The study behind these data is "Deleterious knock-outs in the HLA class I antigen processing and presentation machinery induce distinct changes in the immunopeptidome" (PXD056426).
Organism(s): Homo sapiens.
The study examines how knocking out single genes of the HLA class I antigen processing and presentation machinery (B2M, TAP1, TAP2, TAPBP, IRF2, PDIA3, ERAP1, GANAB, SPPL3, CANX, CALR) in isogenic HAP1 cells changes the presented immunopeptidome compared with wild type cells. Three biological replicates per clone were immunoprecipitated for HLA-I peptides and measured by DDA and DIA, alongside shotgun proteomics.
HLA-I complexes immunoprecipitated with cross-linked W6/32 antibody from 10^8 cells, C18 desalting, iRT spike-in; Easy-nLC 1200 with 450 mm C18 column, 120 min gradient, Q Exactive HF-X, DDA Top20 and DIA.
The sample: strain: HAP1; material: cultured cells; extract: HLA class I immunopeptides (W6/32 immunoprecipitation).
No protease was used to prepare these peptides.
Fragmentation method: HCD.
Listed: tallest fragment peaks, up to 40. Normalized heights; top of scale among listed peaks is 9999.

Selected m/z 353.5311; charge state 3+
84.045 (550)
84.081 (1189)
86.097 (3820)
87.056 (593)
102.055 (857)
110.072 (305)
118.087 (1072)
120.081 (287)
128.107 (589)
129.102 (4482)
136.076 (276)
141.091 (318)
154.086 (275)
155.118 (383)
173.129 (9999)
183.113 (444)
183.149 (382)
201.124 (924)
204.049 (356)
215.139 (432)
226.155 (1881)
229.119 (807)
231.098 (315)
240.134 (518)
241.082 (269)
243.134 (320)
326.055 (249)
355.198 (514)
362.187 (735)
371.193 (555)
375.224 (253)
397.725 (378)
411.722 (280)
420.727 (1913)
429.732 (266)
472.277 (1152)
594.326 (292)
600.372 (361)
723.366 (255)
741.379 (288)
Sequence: SIEEKPKEV, probability 99%
PTMs: none
Elemental formula: C46H79N11O17
Theoretical neutral mass: 1057.5655 Da
Matched intensity: 69%
Cleavages seen: 5 of 8
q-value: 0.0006
Protein match: Nuclear autoantigenic sperm protein (NASP, P49321)
Position in protein: 269-277
Organism: Homo sapiens
Neutral mass: 1057.571 Da
Fragment matches: {"y1 +V": 118.087, "y3 +KE": 375.224, "y4 +P": 472.277, "y5 +K": 600.372, "y7++ +EE": 429.732, "b2 +SI": 201.124, "y2-H2O": 229.119, "y7-H2O++": 420.727, "b2-H2O": 183.113, "b7-H2O++": 397.725, "a2": 173.129, "internal IE-CO": 215.139, "internal KP": 226.155, "internal IE": 243.134, "internal EKP": 355.198, "imm. E-H2O": 84.045, "imm. K-NH3": 84.081, "imm. L/I": 86.097, "imm. E": 102.055}